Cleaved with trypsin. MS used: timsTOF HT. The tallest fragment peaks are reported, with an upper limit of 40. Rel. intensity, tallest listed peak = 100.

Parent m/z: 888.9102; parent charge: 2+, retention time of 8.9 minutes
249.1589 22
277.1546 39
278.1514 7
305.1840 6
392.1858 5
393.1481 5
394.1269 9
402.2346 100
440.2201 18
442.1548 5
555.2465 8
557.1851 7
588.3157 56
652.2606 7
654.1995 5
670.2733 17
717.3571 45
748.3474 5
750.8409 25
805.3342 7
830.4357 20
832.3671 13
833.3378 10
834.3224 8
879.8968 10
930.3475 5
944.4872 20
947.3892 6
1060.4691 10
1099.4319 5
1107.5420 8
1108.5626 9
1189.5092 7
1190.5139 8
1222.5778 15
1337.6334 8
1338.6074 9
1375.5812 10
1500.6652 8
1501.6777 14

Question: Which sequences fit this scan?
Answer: {"LYYN(deam)DYNLEWPSAK": "99%"}

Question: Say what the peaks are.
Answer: 305.1840 y3 +SAK | 402.2346 y4 +P | 588.3157 y5 +W | 717.3571 y6 +E | 830.4357 y7 +L | 944.4872 y8 +N | 1107.5420 y9 +Y | 1222.5778 y10 +D | 1500.6652 y12 +YN(deam) | 750.8409 y12^2 | 832.3671 y13^2 +Y | 277.1546 b2 +LY | 440.2201 b3 +Y | 555.2465 b4 +N(deam) | 670.2733 b5 +D | 833.3378 b6 +Y | 947.3892 b7 +N | 1060.4691 b8 +L | 1189.5092 b9 +E | 1375.5812 b10 +W | 652.2606 b5-H2O | 930.3475 b7-NH3 | 249.1589 a2 | 879.8968 precursor-H2O^2 | 394.1269 YN(deam)D internal | 557.1851 YYN(deam)D internal | 1190.5139 b9+i

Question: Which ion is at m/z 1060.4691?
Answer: The ion b8 accounts for m/z 1060.4691: the first 8 residues (LYYNDYNL), charge 1+.

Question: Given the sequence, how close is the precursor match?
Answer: theoretical_mz=888.9094; error=+0.9 ppm.